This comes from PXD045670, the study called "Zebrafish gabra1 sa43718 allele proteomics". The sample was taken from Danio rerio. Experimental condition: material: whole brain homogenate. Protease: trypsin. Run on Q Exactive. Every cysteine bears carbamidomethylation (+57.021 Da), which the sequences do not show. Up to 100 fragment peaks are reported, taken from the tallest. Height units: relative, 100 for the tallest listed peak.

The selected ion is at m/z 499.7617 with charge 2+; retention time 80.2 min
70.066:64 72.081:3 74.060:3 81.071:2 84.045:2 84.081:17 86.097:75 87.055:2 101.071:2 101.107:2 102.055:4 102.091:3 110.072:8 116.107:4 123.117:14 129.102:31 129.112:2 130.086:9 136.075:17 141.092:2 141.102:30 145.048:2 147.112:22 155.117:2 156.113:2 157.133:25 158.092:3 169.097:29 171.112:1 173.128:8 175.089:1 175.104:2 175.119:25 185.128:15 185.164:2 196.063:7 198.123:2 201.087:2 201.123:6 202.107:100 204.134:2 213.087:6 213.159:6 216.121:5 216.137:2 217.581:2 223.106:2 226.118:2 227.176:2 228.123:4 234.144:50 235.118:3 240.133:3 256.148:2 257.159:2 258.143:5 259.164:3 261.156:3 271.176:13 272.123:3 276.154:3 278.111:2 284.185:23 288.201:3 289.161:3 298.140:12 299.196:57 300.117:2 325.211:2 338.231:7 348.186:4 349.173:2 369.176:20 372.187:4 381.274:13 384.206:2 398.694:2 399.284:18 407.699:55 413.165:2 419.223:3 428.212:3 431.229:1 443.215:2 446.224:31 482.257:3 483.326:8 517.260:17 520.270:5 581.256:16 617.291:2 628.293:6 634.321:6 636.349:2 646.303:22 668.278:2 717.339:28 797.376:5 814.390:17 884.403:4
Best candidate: IAPAEAPDSK
Probability correct: 99%
Could also be: none
Mods: none
Elemental formula: C43H71N11O16
Calculated mass: 997.5080 Da
Error: +0.8 ppm
Share of listed intensity explained: 58%
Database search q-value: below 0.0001
Protein: Insulin-like growth factor 2 mRNA-binding protein 1 (igf2bp1, Q08CK7)
Precursor neutral mass: 997.509 Da
Order not fixed by the main ion series: none
Assigned peaks:
- imm. P, 70.066
- imm. E-H2O, 84.045
- imm. K-NH3, 84.081
- imm. L/I, 86.097
- imm. K, 101.107
- imm. E, 102.055
- y1-H2O, 129.102
- y1-NH3, 130.086
- int AP-CO, 141.102
- y1, 147.112
- a2, 157.133
- int AP, 169.097
- b2, 185.128
- int AE, 201.087
- int PD, 213.087
- y2, 234.144
- int APA, 240.133
- int AEA, 272.123
- int PAE, 298.140
- int PDS, 300.117
- y3, 349.173
- int APAE, 369.176
- y8-H2O++, 398.694
- y8++, 407.699
- int EAPD, 413.165
- y4-H2O, 428.212
- y9++, 443.215
- y4, 446.224
- b5, 482.257
- y5, 517.260
- int PAEAPD, 581.256
- y6-H2O, 628.293
- y6, 646.303
- y7, 717.339
- y8, 814.390
Probably mixed in: LSYNTASNK (2+, m/z 499.25): b2 201.123, y2 261.156, y3 348.186, y4 419.223, y5 520.270, y7 797.376, y8 884.403